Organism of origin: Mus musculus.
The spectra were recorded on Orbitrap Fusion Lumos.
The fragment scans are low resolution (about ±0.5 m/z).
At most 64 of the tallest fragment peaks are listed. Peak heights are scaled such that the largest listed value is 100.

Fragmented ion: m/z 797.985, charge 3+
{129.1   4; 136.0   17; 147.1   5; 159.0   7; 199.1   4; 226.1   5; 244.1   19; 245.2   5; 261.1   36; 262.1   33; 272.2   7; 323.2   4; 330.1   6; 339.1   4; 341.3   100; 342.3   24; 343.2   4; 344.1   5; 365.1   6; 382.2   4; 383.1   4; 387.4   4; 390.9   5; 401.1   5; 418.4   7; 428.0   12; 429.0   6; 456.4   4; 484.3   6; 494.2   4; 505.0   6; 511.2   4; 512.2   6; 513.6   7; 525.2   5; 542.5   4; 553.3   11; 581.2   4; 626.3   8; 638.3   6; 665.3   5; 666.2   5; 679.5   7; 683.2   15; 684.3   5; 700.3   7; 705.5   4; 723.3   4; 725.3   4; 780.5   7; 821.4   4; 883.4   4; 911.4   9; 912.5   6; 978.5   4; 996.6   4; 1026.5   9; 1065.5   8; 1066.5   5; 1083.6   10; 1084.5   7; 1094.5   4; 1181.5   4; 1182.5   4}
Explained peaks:
341.3 → y3
244.1 → y2
683.2 → b7
553.3 → y5
1083.6 → b11 or y11-H3PO4
1026.5 → b10 or b20++
911.4 → b9
626.3 → b6
780.5 → b8
512.2 → b5
912.5 → b9 M+1
484.3 → a5
147.1 → y1
684.3 → b7 M+1
665.3 → b7-H2O
821.4 → y7
1094.5 → y10
494.2 → b5-H2O
996.6 → y10-H3PO4
1181.5 → y11
323.2 → y3-H2O
1182.5 → y11 M+1
Call: TGSEHNGPMDGQSGSETS(ph)PDPPK, leaning; TGSEHNGPMDGQSGSET(ph)SPDPPK, doubtful
Localization is not certain.
From protein: Heat shock 70 kDa protein 4L (Hspa4l, P48722) | Protein positions: 802-824 | Measured neutral mass: 2390.933 Da